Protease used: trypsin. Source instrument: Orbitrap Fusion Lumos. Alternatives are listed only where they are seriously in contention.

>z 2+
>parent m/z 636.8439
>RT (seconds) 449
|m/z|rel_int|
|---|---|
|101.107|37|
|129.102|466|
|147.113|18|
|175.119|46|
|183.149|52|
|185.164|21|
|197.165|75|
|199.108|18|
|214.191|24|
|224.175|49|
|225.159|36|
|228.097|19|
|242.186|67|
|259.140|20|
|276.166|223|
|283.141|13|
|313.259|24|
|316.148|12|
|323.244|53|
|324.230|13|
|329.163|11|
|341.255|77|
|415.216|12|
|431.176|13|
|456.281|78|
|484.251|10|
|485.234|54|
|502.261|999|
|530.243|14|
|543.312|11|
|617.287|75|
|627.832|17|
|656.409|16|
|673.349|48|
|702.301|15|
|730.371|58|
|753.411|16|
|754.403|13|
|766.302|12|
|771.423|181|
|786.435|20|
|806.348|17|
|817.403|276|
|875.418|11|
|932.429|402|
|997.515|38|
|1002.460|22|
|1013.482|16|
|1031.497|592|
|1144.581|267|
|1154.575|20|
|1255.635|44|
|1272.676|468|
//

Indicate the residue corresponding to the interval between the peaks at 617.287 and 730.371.
The difference is 113.084, which corresponds to leucine or isoleucine (L/I), residue mass 113.084.

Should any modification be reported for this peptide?
No modification to report.

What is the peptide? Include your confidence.
KLVDSLDPETR (99%)

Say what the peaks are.
y1 at 175.119, y2 at 276.166, y4 at 502.261, y5 at 617.287, y6 at 730.371, y7 at 817.403, y8 at 932.429, y9 at 1031.497, y10 at 1144.581, b2 at 242.186, b3 at 341.255, b4 at 456.281, b5 at 543.312, b7 at 771.423, b9 at 997.515, y2-NH3 at 259.140, y4-H2O at 484.251, y4-NH3 at 485.234, y9-H2O at 1013.482, b2-H2O at 224.175, b2-NH3 at 225.159, b3-H2O at 323.244, b3-NH3 at 324.230, b7-H2O at 753.411, b7-NH3 at 754.403, a1 at 101.107, a2 at 214.191, a3 at 313.259, precursor-H2O++ at 627.832, precursor at 1272.676, DSL internal at 316.148, LVDS internal at 415.216, DSLD internal at 431.176

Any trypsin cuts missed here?
1, on the C-terminal side of K1.

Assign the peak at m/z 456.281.
m/z 456.281 corresponds to b4, i.e. the first 4 residues (KLVD), charge 1+.

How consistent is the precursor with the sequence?
From the calculated m/z, 636.8433, an error of +0.9 ppm follows.

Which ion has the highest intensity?
The peak at m/z 502.261 is assigned to y4, which represents the last 4 residues (PETR), charge 1+.